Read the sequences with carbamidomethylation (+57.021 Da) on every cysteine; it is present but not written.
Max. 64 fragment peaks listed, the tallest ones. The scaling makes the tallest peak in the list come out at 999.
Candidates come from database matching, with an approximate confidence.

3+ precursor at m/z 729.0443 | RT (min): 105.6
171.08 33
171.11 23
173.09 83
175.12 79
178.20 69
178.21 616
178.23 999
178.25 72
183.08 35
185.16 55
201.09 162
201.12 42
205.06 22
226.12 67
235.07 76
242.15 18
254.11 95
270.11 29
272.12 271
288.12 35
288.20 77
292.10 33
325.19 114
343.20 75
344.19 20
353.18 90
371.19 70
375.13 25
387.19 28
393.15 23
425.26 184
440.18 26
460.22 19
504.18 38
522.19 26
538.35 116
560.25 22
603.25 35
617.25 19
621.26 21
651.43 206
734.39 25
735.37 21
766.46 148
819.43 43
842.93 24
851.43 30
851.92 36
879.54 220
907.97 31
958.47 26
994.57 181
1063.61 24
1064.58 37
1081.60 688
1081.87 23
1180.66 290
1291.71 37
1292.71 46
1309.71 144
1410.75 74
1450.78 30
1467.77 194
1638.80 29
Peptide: EAAVISM(+15.99)GTEVSDLDLLHIR - 99%
Chemical formula: C93H157N25O33S | Precursor error: +0.7 ppm | Explained intensity: 62% | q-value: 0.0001 | Neutral mass: 2184.111 Da | Order not shown by the fragments: E1-A2, S6-M7
Peak annotations: 171.11: int AV; 173.09: a2; 175.12: y1; 183.08: b2-18; 201.09: b2; 201.12: int IS; 205.06: int M(+15.99)G; 235.07: int SM(+15.99); 242.15: int AAV; 254.11: b3-18; 270.11: int GTE-18; 272.12: b3; 288.12: int GTE; 288.20: y2; 292.10: int SM(+15.99)G; 343.20: a4; 353.18: b4-18; 371.19: b4; 387.19: int GTEV; 393.15: int SM(+15.99)GT; 425.26: y3; 538.35: y4; 651.43: y5; 734.39: y13^2+; 766.46: y6; 819.43: y15-64^2+; 851.43: y15^2+; 879.54: y7; 907.97: y16^2+; 994.57: y8; 1064.58: y9-17; 1081.60: y9; 1180.66: y10; 1291.71: y11-18; 1292.71: y11-18 iso1; 1309.71: y11; 1410.75: y12; 1467.77: y13

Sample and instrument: The sample was sourced from Arabidopsis thaliana. The study asks whether the Arabidopsis histone chaperone ASF1 works with the HIRA (H3.3) or CAF-1 (H3.1) deposition pathway. Immunoprecipitation-mass spectrometry of tagged ASF1A and ASF1B from inflorescences identified interacting proteins, alongside genetic, chromatin and transcriptomic analyses of asf1 mutants. Sample conditions: strain: Col-0; method: IP-MS, 140 min gradient, Orbitrap. Proteins were digested with trypsin. Precursor fragmentation: HCD.